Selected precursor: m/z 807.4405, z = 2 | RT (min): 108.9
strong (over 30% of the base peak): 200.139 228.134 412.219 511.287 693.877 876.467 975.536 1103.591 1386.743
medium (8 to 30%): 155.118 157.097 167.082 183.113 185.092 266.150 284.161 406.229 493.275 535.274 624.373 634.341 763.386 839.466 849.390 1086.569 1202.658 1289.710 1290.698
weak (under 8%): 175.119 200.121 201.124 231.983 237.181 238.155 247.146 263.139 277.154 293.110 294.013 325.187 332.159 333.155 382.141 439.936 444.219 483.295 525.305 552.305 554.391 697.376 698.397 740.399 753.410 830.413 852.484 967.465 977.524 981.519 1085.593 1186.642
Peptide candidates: {"NLPSVQVIEVESTAK": "99%"}
Modified residues: none; Elemental formula: C70H120N18O25; Mass error: -0.5 ppm; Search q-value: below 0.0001; Source protein: Bifunctional chorismate mutase/prephenate dehydratase (pheA, O67085); Protein positions: 206-220; Organism: Aquifex aeolicus; Measured neutral mass: 1612.866 Da; Stretches of unproven order: N1-L2, S12-K15
Ion assignments: 157.097 internal-PS-CO | 167.082 internal-PS-H2O | 185.092 internal-PS | 200.139 a2 | 201.124 y2-NH3 | 228.134 b2 | 266.150 internal-PSV-H2O | 284.161 internal-PSV | 325.187 b3 | 406.229 y4 | 412.219 b4 | 483.295 a5 | 493.275 b5-H2O | 511.287 b5 | 535.274 y5 | 552.305 y10(2+) | 624.373 internal-PSVQVI | 634.341 y6 | 693.877 y13(2+) | 763.386 y7 | 876.467 y8 | 975.536 y9 | 1085.593 y10-H2O | 1086.569 y10-NH3 | 1103.591 y10 | 1202.658 y11 | 1289.710 y12 | 1386.743 y13

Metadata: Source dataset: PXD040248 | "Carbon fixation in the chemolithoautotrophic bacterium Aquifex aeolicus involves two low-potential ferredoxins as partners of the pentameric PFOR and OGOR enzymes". Sample species: Aquifex aeolicus. Conditions of this sample: strain: VF5; material: cells; medium: SME mineral medium with thiosulfate under H2/CO2; time: late exponential phase; extract: total protein extract (5% SDS), S-Trap digestion. Protease: trypsin. The instrument in this experiment was Q Exactive; ions were fragmented by HCD.